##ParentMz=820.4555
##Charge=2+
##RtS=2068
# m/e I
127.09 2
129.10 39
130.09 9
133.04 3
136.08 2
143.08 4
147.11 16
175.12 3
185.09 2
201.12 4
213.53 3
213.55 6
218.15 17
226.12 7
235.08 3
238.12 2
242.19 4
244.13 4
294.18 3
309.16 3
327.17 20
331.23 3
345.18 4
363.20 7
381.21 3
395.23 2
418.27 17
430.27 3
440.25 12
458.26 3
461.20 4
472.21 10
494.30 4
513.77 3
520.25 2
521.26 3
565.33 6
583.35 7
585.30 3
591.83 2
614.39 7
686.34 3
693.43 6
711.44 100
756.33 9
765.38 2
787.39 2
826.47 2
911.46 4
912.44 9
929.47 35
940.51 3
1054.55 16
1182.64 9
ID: AATTLKNNDPPVSLAK (confidence 0.99)
Modified residues: none | Chemical formula: C71H122N20O24 | Calculated monoisotopic mass: 1638.8941 Da | Share of listed intensity explained: 84% | Cleavages seen: 13 of 15 | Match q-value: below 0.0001 | Source protein: Protein disulfide-isomerase (DPMN_114495, A0A9D4QRL5) | Position in protein: 59-74 | Neutral mass: 1638.896 Da
Matched peaks: 129.10 is y_1-H2O; 130.09 is y_1-NH3; 143.08 is b_2; 147.11 is y_1; 201.12 is y_2-NH3; 218.15 is y_2; 226.12 is b_3-H2O; 242.19 is LK internal; 244.13 is b_3; 294.18 is PPV internal; 327.17 is b_4-H2O; 331.23 is y_3; 345.18 is b_4; 381.21 is PPVS internal; 418.27 is y_4; 430.27 is a_5; 440.25 is b_5-H2O; 458.26 is b_5; 472.21 is KNND internal; 494.30 is PPVSL internal; 513.77 is b_10(2+); 565.33 is PPVSLA internal; 591.83 is y_11(2+); 614.39 is y_6; 693.43 is y_7-H2O; 711.44 is y_7; 826.47 is y_8; 911.46 is b_9-H2O; 912.44 is b_9-NH3; 929.47 is b_9; 940.51 is y_9; 1054.55 is y_10; 1182.64 is y_11

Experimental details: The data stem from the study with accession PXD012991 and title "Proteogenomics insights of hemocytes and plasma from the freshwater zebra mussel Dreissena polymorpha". Derived from Dreissena polymorpha. Digested with trypsin. Instrument: Q Exactive.